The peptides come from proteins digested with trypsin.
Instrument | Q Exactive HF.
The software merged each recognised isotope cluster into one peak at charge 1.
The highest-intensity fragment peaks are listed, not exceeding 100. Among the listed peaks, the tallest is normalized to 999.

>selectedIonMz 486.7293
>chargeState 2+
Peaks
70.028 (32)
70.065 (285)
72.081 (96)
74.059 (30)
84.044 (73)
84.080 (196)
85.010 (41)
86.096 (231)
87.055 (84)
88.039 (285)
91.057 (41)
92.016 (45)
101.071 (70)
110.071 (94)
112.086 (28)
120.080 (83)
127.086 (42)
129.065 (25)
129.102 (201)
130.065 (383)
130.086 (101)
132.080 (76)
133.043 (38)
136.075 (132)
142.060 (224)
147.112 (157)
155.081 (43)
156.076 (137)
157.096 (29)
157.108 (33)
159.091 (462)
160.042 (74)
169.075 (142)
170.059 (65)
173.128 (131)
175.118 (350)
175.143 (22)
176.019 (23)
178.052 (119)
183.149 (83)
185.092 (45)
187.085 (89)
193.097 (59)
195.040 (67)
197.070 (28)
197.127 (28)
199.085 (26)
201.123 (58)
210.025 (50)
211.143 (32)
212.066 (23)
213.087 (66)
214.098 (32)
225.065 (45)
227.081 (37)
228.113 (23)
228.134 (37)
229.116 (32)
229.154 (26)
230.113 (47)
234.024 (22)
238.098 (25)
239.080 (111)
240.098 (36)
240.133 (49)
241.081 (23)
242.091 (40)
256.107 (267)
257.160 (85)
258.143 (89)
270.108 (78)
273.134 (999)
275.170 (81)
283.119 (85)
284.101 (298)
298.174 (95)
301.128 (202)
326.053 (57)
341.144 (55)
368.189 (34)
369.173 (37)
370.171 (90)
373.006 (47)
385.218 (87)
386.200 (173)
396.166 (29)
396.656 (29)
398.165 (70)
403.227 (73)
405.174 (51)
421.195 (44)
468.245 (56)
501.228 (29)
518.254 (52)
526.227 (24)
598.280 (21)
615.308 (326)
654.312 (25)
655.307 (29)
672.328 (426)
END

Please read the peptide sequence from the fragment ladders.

The precursor has m/z 486.7293 and charge 2+, which gives a neutral mass of 971.444 Da.

y series from the C-terminal end, starting value H2O + H+ (19.018):
y1 147.112: +128.094 = K
y2 275.170: +128.058 = Q
y3 403.227: +128.057 = Q
y4 518.254: +115.027 = D
y5 615.308: +97.054 = P
y6 672.328: +57.020 = G
Remaining mass between the last y ion and MH+: 300.12 = a gap, perhaps H + Y, or N + W

So far the sequence reads <gap 300.12>GPDQQK, with masses in place of the unread parts.

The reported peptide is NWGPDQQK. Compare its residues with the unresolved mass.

300.12 Da is NW, whose residues add up to 300.122.
The whole peptide comes to 971.446 Da, against 971.444 measured.

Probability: 99%
Assignments: 70.065 -> imm(P); 84.044 -> imm(Q-NH3); 84.080 -> imm(K-NH3); 87.055 -> a1+; 88.039 -> imm(D); 101.071 -> imm(Q); 129.102 -> y1-H2O+; 130.086 -> y1-NH3+; 147.112 -> y1+; 159.091 -> imm(W); 257.160 -> y2-H2O+; 258.143 -> y2-NH3+; 270.108 -> int(GPD); 273.134 -> a2+; 275.170 -> y2+; 283.119 -> b2-H2O+; 284.101 -> b2-NH3+; 301.128 -> b2+; 341.144 -> int(PDQ); 385.218 -> y3-H2O+; 386.200 -> y3-NH3+; 398.165 -> int(GPDQ); 403.227 -> y3+; 421.195 -> y7-NH3++; 501.228 -> y4-NH3+; 518.254 -> y4+; 598.280 -> y5-NH3+; 615.308 -> y5+; 654.312 -> y6-H2O+; 655.307 -> y6-NH3+; 672.328 -> y6+